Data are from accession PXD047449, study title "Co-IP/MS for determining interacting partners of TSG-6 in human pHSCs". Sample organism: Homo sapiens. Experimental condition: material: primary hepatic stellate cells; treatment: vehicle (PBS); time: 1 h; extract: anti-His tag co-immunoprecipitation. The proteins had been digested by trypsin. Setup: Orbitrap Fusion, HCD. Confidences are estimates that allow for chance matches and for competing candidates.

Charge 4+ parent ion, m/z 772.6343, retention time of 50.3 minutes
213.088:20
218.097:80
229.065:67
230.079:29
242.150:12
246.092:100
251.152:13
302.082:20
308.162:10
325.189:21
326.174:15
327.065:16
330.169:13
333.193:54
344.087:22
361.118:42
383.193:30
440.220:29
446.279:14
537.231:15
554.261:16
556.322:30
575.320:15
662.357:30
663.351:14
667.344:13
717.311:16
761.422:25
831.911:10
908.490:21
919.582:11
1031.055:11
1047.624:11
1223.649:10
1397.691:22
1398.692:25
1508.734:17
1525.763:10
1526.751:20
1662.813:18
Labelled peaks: 333.193 is y2 +WK | 446.279 is y3 +L | 575.320 is y4 +E | 662.357 is y5 +S | 761.422 is y6 +V | 908.490 is y7 +F | 1223.649 is y9 +DK(lac) | 1397.691 is y11 +SS | 1525.763 is y12 +Q | 1662.813 is y13 +H | 831.911 is y13^2 | 246.092 is b2 +NM | 361.118 is b3 +D | 1508.734 is y12-NH3 | 229.065 is b2-NH3 | 344.087 is b3-NH3 | 218.097 is a2 | 213.088 is int DP | 230.079 is int ND | 251.152 is int LH | 325.189 is int PLN | 326.174 is int DPL | 330.169 is int SEL | 554.261 is int PLNDN | 667.344 is int PLNDNI | 1398.692 is y11 iso1
Plausible peptides:
1. NMDPLNDNIATLLHQSSDK(lac)FVSELWK (confidence 0.70)